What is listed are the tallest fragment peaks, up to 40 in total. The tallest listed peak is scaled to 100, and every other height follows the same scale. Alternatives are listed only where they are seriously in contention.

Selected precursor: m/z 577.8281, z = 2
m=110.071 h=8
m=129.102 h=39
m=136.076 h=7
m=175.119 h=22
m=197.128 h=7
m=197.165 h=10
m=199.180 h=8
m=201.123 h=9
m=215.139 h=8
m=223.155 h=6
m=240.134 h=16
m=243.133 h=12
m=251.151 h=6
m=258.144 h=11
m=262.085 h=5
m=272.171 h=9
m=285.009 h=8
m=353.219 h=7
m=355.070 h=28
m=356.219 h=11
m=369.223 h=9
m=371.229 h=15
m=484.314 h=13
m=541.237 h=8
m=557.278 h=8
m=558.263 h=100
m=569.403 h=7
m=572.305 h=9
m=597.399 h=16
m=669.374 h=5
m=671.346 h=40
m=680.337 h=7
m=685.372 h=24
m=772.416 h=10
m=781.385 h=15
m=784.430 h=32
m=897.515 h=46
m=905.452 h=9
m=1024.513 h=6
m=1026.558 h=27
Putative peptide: KELLLPGNN(deam)R 90%; else KELLLPGN(deam)NR 10%
The site of the modification is ambiguous.
Mods: deamidation on N9
Precursor error: -3.4 ppm
Source protein: Intercellular adhesion molecule 1 (ICAM1, P05362)
Position in protein: 67-76
Organism: Homo sapiens
Stretches of unproven order: P6-N9
Ions assigned, assuming the first: 175.119 y1; 558.263 y5; 671.346 y6; 784.430 y7; 897.515 y8; 1026.558 y9; 258.144 b2; 371.229 b3; 484.314 b4; 597.399 b5; 541.237 y5-NH3; 240.134 b2-H2O; 353.219 b3-H2O; 569.403 a5; 215.139 int EL-CO; 243.133 int EL; 356.219 int ELL

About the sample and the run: Sample organism: Homo sapiens. The protease here was trypsin. Precursors were fragmented using HCD.